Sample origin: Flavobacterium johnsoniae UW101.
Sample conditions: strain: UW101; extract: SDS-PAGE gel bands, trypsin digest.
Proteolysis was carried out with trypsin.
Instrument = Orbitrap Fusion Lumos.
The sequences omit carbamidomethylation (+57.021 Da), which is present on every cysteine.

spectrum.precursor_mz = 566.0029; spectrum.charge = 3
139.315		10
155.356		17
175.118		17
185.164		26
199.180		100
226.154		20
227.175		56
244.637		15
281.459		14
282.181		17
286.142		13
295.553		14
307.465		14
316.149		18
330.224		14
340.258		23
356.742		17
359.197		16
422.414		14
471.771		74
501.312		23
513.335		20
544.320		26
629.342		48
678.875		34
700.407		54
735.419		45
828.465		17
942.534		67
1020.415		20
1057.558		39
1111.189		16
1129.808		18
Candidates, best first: {"LILVSIDPKTDTPKR": 0.99}
PTMs: none
Chemical formula: C76H134N20O23
Theoretical neutral mass: 1694.9931 Da
Precursor error: -3.7 ppm
Matched intensity: 62%
Bond coverage: 8 of 14
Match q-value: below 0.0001
Protein match: Electron transport protein SCO1/SenC (Fjoh_2416, A5FH72)
Measured neutral mass: 1694.987 Da
Assignments: 175.118 [y1] | 199.180 [a2] | 226.154 [internal PK] | 227.175 [b2] | 316.149 [internal SID] | 340.258 [b3] | 359.197 [y6++] | 471.771 [y8++] | 501.312 [y4] | 629.342 [y11++] | 678.875 [y12++] | 735.419 [y13++] | 942.534 [y8] | 1057.558 [y9]